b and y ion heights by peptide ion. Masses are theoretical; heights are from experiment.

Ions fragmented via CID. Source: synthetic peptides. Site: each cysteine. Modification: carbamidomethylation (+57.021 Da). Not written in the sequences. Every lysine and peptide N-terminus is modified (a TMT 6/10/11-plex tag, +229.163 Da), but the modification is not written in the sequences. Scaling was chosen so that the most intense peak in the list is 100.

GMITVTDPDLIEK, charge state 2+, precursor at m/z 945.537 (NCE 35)
287.192 4 "b1"
376.276 21 "y1"
418.232 19 "b2"
505.318 20 "y2"
531.316 22 "b3"
618.402 9 "y3"
632.364 30 "b4"
731.486 100 "y4"
832.480 18 "b6"
846.513 3 "y5"
947.507 7 "b7"
1058.593 9 "y7"
1159.587 3 "b9"
1159.641 40 "y8"
1258.709 8 "y9"
1272.671 5 "b10"
1359.757 14 "y10"
1385.755 5 "b11"
1472.841 5 "y11"
1514.797 8 "b12"
1603.881 1 "y12"

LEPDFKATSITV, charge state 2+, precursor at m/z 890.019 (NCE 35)
343.254 18 "b1"
472.297 56 "b2"
548.334 1 "y8^2+"
569.350 2 "b3"
594.855 19 "b6^2+"
630.374 23 "b7^2+"
654.374 5 "y10^2+"
680.897 28 "b8^2+"
684.377 74 "b4"
718.895 2 "y11^2+"
724.414 59 "b9^2+"
780.956 100 "b10^2+"
831.445 87 "b5"
948.593 6 "y7"
1095.661 60 "y8"
1188.703 4 "b6"
1210.688 2 "y9"
1259.740 3 "b7"
1307.741 55 "y10"
1360.788 1 "b8"
1436.783 11 "y11"

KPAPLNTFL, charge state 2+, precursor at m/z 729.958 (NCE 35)
279.170 2 "y2"
426.789 2 "b4^2+"
483.331 13 "b5^2+"
494.261 1 "y4"
540.352 48 "b6^2+"
587.428 53 "b1"
590.876 65 "b7^2+"
664.411 100 "b8^2+"
684.481 1 "b2"
704.398 14 "y6"
755.518 19 "b3"
872.488 23 "y8"
965.655 8 "b5"
1079.698 6 "b6"
1180.745 3 "b7"